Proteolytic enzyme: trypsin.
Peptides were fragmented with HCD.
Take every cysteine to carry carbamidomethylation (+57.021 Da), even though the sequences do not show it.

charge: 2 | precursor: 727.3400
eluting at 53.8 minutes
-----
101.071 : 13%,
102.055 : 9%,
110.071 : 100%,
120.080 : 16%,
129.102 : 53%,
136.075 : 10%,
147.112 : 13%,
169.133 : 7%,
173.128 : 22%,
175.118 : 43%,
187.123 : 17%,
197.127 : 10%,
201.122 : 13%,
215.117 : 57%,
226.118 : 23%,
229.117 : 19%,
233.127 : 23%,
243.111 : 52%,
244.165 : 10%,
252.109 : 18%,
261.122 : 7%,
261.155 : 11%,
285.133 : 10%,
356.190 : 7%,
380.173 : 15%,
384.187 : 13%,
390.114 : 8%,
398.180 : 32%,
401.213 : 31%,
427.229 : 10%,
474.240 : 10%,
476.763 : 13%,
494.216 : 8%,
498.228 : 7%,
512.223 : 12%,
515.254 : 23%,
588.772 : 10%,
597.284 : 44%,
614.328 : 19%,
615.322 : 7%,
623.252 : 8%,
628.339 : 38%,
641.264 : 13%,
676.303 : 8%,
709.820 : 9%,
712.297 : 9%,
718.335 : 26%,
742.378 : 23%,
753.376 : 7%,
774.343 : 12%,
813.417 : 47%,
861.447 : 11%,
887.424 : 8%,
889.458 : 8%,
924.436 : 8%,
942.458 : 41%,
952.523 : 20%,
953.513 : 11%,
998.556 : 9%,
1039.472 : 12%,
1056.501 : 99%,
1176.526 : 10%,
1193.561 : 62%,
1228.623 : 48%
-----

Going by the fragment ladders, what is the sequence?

Precursor m/z 727.3400, charge 2+, neutral mass 1452.665 Da.

The y ions, taken from the C-terminus, build up from water plus a proton (19.018):
y1 175.118: +156.100 = R
y3 401.213: +226.095 = a gap consistent with E + P
y4 515.254: +114.041 = N
y5 614.328: +99.074 = V
y6 742.378: +128.050 = Q
y7 813.417: +71.039 = A
y8 942.458: +129.041 = E
y9 1056.501: +114.043 = N
y10 1193.561: +137.060 = H
Between the last y ion and the whole peptide (MH+): 260.11 = a gap consistent with L/I + M(+15.99), or P + Y

b fragments, read from the N-terminus, starting with one proton (1.007):
b2 261.122: +260.115 = a gap consistent with L/I + M(+15.99), or P + Y
b3 398.180: +137.058 = H
b4 512.223: +114.043 = N
b5 641.264: +129.041 = E
b6 712.297: +71.033 = A

These steps get as far as <260.115>HNEAQVN<226.095>R, leaving the gaps open.

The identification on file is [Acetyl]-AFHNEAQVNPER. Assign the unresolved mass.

[Acetyl]-AF weighs 260.116, for the gap of 260.115.
PE weighs 226.095, for the gap of 226.095.
Whole peptide: calculated 1452.675 Da, measured 1452.665.

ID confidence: 0.99
Annotated peaks: 101.071 Imm-Q, 102.055 Imm-E, 110.071 Imm-H, 120.080 Imm-F, 175.118 y1, 233.127 a2, 243.111 b2-H2O, 252.109 internal HN, 261.122 b2, 285.133 internal FH, 380.173 b3-H2O, 384.187 y3-NH3, 398.180 b3, 401.213 y3, 494.216 b4-H2O, 498.228 y4-NH3, 512.223 b4, 515.254 y4, 588.772 y10-NH3²⁺, 597.284 y10²⁺, 614.328 y5, 623.252 b5-H2O, 641.264 b5, 712.297 b6, 718.335 p-H2O²⁺, 742.378 y6, 813.417 y7, 942.458 y8, 1039.472 y9-NH3, 1056.501 y9, 1176.526 y10-NH3, 1193.561 y10